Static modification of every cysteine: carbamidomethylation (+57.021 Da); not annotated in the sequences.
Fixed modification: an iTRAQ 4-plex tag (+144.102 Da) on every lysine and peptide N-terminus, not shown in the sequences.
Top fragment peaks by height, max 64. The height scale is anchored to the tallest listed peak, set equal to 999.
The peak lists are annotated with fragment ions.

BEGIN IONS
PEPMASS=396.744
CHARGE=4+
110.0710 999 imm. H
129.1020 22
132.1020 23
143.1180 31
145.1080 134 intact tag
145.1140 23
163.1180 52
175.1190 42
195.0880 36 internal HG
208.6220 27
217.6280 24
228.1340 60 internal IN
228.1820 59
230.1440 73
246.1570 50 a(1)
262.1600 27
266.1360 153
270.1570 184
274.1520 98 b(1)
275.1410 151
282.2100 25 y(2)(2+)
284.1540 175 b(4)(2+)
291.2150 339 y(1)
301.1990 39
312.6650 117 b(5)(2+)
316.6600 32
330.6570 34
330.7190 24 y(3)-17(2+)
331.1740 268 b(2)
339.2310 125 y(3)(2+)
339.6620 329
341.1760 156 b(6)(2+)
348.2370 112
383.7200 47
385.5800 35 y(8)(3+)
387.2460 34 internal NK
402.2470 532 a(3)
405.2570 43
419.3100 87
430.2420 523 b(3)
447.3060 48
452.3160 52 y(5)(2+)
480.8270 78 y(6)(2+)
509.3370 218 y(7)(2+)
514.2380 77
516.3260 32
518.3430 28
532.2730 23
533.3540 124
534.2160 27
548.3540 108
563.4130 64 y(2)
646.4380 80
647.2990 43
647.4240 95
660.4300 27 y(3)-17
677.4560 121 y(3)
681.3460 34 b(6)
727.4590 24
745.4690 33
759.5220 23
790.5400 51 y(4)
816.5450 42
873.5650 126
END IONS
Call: EGVHGGLINKK 0.99
Modified residues: only the fixed ones
Elemental formula: C62[13C]9H122N19[15N]3O18
Calculated mass: 1582.9520 Da
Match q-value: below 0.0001
From protein: Profilin-1 (Pfn1, P62962)
Residues: 117-127
Measured neutral mass: 1582.947 Da

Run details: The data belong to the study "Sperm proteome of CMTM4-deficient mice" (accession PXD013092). Sample origin: Mus musculus. Recorded for this sample: material: sperm; itraq mix: Cmtm4 knockout and wild type. Proteolysis was carried out with trypsin. Source instrument: Q Exactive.